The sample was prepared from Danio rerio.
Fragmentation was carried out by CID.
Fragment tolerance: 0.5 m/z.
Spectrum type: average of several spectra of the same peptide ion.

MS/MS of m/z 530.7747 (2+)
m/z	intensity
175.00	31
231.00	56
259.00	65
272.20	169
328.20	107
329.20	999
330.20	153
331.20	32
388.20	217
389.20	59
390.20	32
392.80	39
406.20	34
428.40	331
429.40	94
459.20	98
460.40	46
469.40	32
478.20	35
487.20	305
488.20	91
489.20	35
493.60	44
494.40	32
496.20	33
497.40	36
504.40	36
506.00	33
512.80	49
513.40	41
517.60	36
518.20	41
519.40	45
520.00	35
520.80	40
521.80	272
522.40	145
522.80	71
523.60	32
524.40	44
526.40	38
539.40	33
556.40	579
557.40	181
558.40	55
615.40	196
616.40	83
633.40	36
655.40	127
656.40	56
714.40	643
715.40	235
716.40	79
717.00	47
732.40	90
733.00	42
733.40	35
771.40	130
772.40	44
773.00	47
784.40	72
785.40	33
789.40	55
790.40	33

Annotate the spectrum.
272.20 -> y2+, 328.20 -> y6++, 329.20 -> y3+, 388.20 -> b3-H2O+, 406.20 -> b3+, 428.40 -> y4+, 429.40 -> y4+ isotope, 487.20 -> b4-H2O+, 488.20 -> b4-H2O+ isotope, 521.80 -> parent-H2O++, 556.40 -> y5+, 557.40 -> y5+ isotope, 615.40 -> b5-H2O+, 616.40 -> b5-H2O+ isotope, 633.40 -> b5+, 655.40 -> y6+, 656.40 -> y6+ isotope, 714.40 -> b6-H2O+, 732.40 -> b6+, 771.40 -> b7-H2O+, 784.40 -> y7+, 785.40 -> y7+ isotope, 789.40 -> b7+, 790.40 -> b7+ isotope

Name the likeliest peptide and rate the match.
- EFEVQVGPR (99%)

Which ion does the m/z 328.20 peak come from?
m/z 328.20 is y6++: the last 6 residues (VQVGPR), charge 2+.

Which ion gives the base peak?
m/z 329.20 corresponds to y3+, i.e. the last 3 residues (GPR), charge 1+.

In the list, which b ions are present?
b3, b5, b6 and b7.

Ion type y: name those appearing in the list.
y2, y3, y4, y5, y6 and y7.